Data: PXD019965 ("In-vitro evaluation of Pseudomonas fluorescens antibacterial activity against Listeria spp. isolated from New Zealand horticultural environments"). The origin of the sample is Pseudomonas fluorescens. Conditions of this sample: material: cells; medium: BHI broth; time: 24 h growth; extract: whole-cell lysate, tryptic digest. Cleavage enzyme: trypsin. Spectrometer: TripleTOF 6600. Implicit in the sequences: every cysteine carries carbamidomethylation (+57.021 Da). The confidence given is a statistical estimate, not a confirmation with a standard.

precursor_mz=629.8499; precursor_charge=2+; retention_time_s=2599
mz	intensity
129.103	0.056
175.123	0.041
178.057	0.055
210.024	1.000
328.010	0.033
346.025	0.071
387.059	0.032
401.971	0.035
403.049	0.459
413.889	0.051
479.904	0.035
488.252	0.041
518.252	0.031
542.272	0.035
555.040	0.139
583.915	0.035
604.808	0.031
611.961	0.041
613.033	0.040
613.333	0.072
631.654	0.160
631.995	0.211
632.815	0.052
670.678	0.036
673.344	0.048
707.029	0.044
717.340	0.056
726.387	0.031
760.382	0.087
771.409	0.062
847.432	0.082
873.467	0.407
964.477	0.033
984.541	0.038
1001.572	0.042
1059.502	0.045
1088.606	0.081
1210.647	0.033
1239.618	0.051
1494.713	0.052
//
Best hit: GISKLELNEQK, probability 99%
Modified residues: none
Theoretical neutral mass: 1257.6929 Da
Mass error: -6.0 ppm
Backbone bonds with an ion: 6 of 10
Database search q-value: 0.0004
Precursor neutral mass: 1257.685 Da
Order not shown by the fragments: G1-I2, E6-L7, N8-E9, Q10-K11
Fragment matches: y1-H2O 129.103, y4 518.252, y5-H2O 613.333, y6 760.382, y7 873.467, b9 984.541, y8 1001.572, y9 1088.606